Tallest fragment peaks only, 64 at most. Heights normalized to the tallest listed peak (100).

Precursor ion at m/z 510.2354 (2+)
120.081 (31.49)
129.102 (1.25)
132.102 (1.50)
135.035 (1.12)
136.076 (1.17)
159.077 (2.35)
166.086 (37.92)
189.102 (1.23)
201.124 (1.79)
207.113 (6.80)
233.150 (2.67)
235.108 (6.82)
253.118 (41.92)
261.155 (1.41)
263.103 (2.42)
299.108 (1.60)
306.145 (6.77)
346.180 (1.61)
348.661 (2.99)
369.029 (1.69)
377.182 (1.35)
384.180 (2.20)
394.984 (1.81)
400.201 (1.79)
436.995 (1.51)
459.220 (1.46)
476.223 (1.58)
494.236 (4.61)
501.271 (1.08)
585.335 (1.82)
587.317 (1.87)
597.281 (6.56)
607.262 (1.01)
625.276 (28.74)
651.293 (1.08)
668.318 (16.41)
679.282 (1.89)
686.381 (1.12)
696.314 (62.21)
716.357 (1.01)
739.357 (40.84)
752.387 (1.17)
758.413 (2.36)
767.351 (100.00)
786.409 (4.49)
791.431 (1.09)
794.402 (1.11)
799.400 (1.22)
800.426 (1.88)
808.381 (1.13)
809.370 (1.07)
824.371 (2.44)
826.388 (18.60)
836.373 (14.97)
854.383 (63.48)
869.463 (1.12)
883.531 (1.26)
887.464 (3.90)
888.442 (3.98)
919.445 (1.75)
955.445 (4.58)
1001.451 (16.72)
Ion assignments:
166.09 y1
253.12 y2
494.24 b4
625.28 b5
696.31 b6
348.66 b6++
767.35 b7
384.18 b7++
854.38 b8
235.11 y2-H2O
306.15 y3-H2O
377.18 y4-H2O
476.22 b4-H2O
607.26 b5-H2O
679.28 b6-NH3
836.37 b8-H2O
597.28 a5
668.32 a6
739.36 a7
826.39 a8
159.08 internal AS
120.08 F immonium
136.08 Y immonium
Possible sequences:
1) RYSSMAASF, 0.99
Modified residues: none | Chemical formula: C44H66N12O14S | Theoretical neutral mass: 1018.4542 Da | Intensity explained: 85% | From protein: PDZK1-interacting protein 1 (PDZK1IP1, Q13113) | Location: 82-90 | Observed mass: 1018.456 Da | Order not fixed by the main ion series: R1-S4

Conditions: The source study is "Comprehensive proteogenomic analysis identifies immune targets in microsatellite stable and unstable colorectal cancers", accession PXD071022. organism=Homo sapiens. Sample details: material: primary tumor tissue (large intestine); clinical group: colorectal adenocarcinoma; extract: HLA class I peptides (W6/32 immunoprecipitation). The peptides went into the measurement without being digested by a protease. MS/MS acquired on Orbitrap Ascend.